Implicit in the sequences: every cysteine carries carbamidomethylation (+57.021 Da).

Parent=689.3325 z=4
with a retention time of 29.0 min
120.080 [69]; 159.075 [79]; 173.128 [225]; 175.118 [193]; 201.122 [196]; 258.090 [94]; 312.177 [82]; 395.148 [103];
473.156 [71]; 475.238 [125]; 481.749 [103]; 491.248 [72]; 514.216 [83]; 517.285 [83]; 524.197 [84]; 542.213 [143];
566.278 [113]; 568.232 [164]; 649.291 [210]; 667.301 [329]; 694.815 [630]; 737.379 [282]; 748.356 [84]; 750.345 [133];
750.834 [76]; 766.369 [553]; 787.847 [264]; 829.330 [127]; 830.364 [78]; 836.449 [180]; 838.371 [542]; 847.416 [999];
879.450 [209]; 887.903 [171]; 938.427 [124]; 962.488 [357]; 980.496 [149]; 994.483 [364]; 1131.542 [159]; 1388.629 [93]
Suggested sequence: AEEHTVVLTVTGEPCHFPFQYHR (0.99)
PTMs: only the fixed ones | Calculated monoisotopic mass: 2753.3020 Da | Explained intensity: 84% | Bond coverage: 14 of 22 | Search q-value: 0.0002 | Protein match: Coagulation factor XII (F12, P00748) | Position in protein: 33-55 | Observed mass: 2753.301 Da | Stretches of unproven order: A1-T5, G12-E13, P14-C15, P18-Q20
Labelled peaks: 120.08 (imm F), 159.08 (int. TG), 173.13 (int. TV-CO), 175.12 (y1), 201.12 (int. TV), 258.09 (int. PC), 312.18 (y2), 395.15 (int. PCH), 475.24 (y3), 481.75 (b9-H2O++), 542.21 (int. PCHF), 566.28 (y8++), 568.23 (b5), 649.29 (b6-H2O), 667.30 (b6), 694.82 (y10++), 748.36 (b7-H2O), 766.37 (b7), 787.85 (y12++), 838.37 (y13++), 847.42 (y6), 879.45 (b8), 887.90 (y14++), 938.43 (y15++), 962.49 (b9-H2O), 980.50 (b9), 994.48 (y7), 1131.54 (y8), 1388.63 (y10)

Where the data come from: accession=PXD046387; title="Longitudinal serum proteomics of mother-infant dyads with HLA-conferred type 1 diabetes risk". Biological source: Homo sapiens. Sample conditions: material: serum; clinical group: HLA-conferred type 1 diabetes risk; time: time of delivery. The enzyme used for digestion was trypsin. These are HCD spectra acquired on Q Exactive HF.